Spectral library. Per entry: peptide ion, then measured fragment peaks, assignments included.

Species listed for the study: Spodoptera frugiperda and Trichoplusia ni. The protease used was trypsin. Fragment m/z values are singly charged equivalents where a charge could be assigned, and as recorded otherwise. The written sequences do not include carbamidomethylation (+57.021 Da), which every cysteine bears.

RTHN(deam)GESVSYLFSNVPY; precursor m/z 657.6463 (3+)
120.081 9 Imm-F
136.076 7 Imm-Y
202.082 2 SN internal
204.684 1
233.129 1
245.128 5
279.134 100 y2
297.125 4
301.151 1 SNV internal
349.152 2 FSN internal
395.216 4 b3
416.133 2
441.709 2 b8(2+)
448.219 1 FSNV internal
485.223 13 b9(2+)
485.731 6
493.247 1
510.246 10 b4
515.202 4
558.339 1
561.301 1
614.288 1 b11-18(2+)
683.332 1
696.303 2 b6
774.868 2
779.860 1
788.370 1 b14-18(2+)
788.863 3 b14-17(2+)
798.385 1
854.414 2 a8
864.394 3 b8-18
882.415 5 b8
951.427 22 b9-18
951.434 9
969.433 6 b9
970.451 2
1086.504 6
1104.513 12 a10
1114.492 49 b10-18
1132.503 55 b10
1217.591 8 a11
1218.618 2
1245.587 60 b11
1392.654 15 b12
1461.667 19
1461.679 1 y13
1479.691 9 b13
1593.732 6 b14
1692.797 10 b15
How sure: 0.98

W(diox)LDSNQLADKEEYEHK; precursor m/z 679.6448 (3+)
129.102 5 y1-18
136.076 16 Imm-Y
141.103 3
146.060 6
147.113 4 y1
156.076 3
163.087 3
174.055 32
191.082 5 a1
202.050 37
203.051 3
243.110 5 NQ internal
266.162 6 y2-18
269.128 4
284.172 18 y2
287.139 17
304.166 28 a2
308.126 3
315.132 5
330.142 3 SNQ internal
332.161 4 b2
334.135 4
413.214 4 y3
430.169 3
445.168 8 DSNQ internal
481.734 3 y7(2+)
541.226 3
558.255 5
576.280 6 y4
610.286 4
686.331 4 y11-18(2+)
686.826 6 y11-17(2+)
687.320 8
705.321 8 y5
744.333 3
816.355 6 y6-18
834.363 11 y6
865.363 4
900.920 7 y15-18(2+)
910.921 4
962.458 13 y7
978.442 3
1002.421 4
1059.468 4 y8-18
1077.484 22 y8
1130.504 10 y9-18
1148.523 48 y9
1243.579 4
1261.610 27 y10
1389.668 9 y11
1422.605 5
1468.667 5
1485.690 4 y12-18
1503.707 13 y12
1559.661 6
1572.716 12
1577.678 8
1590.742 41 y13
1669.735 15
1687.751 40 y14-18
1705.768 100 y14
1818.854 27 y15
1839.802 3
1856.840 16
How sure: 0.90

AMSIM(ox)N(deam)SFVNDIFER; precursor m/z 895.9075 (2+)
120.080 4 Imm-F
127.087 7
129.102 3
133.086 14
133.930 2
138.054 3
147.113 4
173.128 17 SI-28 internal
175.090 17 a2
175.119 23 y1
177.775 3
180.102 5
184.837 3
201.123 5 SI internal
203.085 24 b2
217.083 3
219.079 4 MS internal
261.127 5 IM(ox) internal
263.069 15 M(ox)N(deam) internal
272.107 29 b3-18
290.118 29 b3
290.151 4
304.165 4 y2
348.159 6 SIM(ox) internal
376.156 3 IM(ox)N(deam) internal
385.186 5 b4-18
430.281 3
431.281 6
451.162 3
451.225 22 y3
523.281 3
537.229 3
564.315 30 y4
679.340 6 y5
793.387 45 y6
892.454 47 y7
1039.517 51 y8
1126.554 70 y9
1241.582 100 y10
1297.591 4
1324.623 84 y11-64
1388.619 36 y11
1524.728 17 y13-64
1588.738 10 y13
How sure: 0.99

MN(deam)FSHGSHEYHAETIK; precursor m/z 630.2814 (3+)
120.081 16 Imm-F
124.073 9
129.102 47 y1-18
130.086 17 y1-17
136.075 19 Imm-Y
140.443 11
141.908 11
147.113 31 y1
149.450 11
208.921 12
219.081 17 a2
225.098 15 SH internal
226.155 15
244.166 79
247.076 53 b2
247.432 17
291.983 14
382.826 15
408.721 15
409.221 23
436.180 29
465.261 30
556.311 19
561.332 19 y5
683.299 21
698.383 27 y6
703.352 27
748.353 88 y13(2+)
764.802 27 b13(2+)
861.448 22 y7
879.390 83 y15(2+)
879.905 76
990.499 22 y8
1271.601 75 y11
1408.665 100 y12
1611.627 46 b14-18
1642.750 44 y14
How sure: 0.99

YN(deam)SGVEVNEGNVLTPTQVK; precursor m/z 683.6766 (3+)
129.102 3 y1-18
130.085 3 y1-17
136.076 18 Imm-Y
147.113 4 y1
149.045 3
172.072 3 GN internal
175.119 4
183.113 3
186.125 3
221.084 12
225.042 9
226.120 3
228.134 4 QV internal
233.129 3
239.095 16
244.093 4 NE internal
285.011 4
286.673 19 y5(2+)
295.104 3
299.063 13
301.116 3 NEG internal
309.155 5 PTQ-18 internal
327.168 13 PTQ internal
341.018 16
355.070 57
356.229 3 y3-18
357.213 4 y3-17
359.029 63
359.157 8 N(deam)SGV internal
374.240 5 y3
400.983 3
415.156 4 NEGN internal
426.234 8 PTQV internal
428.217 4 TPTQ internal
429.089 100
475.004 3
475.288 9 y4
494.226 5 a5
497.204 3
514.224 3
522.220 4 b5
527.285 4
554.330 3 y5-18
572.342 88 y5
587.265 4
651.266 12 b6
655.381 3 y6-18
673.388 81 y6
732.314 4 b7-18
749.340 3
750.333 15 b7
768.463 14 y7-18
786.474 73 y7
864.375 17 b8
885.546 11 y8
993.414 13 b9
1049.979 11
1050.448 19 b10
1091.500 3
1136.465 3
1147.466 8 b11-17
1164.481 46 b11
1263.559 17 b12
1924.902 11
How sure: 0.95